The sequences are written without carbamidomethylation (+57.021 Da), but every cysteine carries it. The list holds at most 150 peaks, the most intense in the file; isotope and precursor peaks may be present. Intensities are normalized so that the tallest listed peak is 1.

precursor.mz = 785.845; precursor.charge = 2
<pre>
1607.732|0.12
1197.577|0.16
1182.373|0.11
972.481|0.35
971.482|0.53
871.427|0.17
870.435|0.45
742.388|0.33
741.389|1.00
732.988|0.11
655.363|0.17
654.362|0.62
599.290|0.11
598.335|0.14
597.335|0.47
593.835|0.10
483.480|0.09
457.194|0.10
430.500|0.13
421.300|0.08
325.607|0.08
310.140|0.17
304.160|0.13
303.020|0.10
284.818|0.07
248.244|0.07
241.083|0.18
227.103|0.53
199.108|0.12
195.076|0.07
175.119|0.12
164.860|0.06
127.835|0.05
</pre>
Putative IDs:
#1 EEDPETESGPPVER - 99%
Modified residues: none; Formula: C64H99N17O29; Calculated mass: 1569.6795 Da; Explained intensity: 78%; Protein match: Ceramide transfer protein (CERT1, Q9Y5P4); Taxon: Homo sapiens; Measured neutral mass: 1569.675 Da
Peak labels:
175.119,y1
304.160,y2
597.335,y5
654.362,y6
741.389,y7
870.435,y8
971.482,y9
1197.577,y11
599.290,y11++
241.083,b2-H2O
199.108,internal PE-CO
227.103,internal PE
457.194,internal PETE
598.335,y5 iso1
655.363,y6 iso1
742.388,y7 iso1
972.481,y9 iso1

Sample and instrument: Sample source (organism): Homo sapiens. Fragmentation: HCD.